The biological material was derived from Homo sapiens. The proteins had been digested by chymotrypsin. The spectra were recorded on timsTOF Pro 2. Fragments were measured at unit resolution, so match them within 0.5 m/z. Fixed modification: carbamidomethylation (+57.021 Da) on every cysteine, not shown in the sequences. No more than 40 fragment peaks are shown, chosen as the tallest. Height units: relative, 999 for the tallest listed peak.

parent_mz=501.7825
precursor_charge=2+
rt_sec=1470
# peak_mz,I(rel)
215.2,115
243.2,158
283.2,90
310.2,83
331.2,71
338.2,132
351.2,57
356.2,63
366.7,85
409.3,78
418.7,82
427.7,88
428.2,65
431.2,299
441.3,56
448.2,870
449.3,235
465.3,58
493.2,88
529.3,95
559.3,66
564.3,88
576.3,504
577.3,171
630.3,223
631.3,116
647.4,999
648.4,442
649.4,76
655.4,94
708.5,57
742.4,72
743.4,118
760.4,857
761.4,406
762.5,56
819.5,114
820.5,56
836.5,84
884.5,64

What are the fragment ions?
a2 (215.2) | b2 (243.2) | b3-H2O (338.2) | y3 (351.2) | b3 (356.2) | b4-H2O (409.3) | y4-NH3 (431.2) | y4 (448.2) | y4+i (449.3) | y5-NH3 (559.3) | y5 (576.3) | y5+i (577.3) | y6-NH3 (630.3) | y6-NH3+i (631.3) | y6 (647.4) | y6+i (648.4) | y7-H2O (742.4) | y7-NH3 (743.4) | y7 (760.4) | y7+i (761.4) | b8-H2O (819.5)

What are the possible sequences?
ELLAKPGQF (confidence 0.99)

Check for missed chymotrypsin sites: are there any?
Yes: after L2 and L3 (2 in all).

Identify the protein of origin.
6-phosphogluconate dehydrogenase, decarboxylating (PGD, P52209), residues 456 to 464.

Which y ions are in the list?
y3, y4, y5, y6 and y7.

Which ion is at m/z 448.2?
m/z 448.2 is labelled y4, which refers to the last 4 residues (PGQF), charge 1+.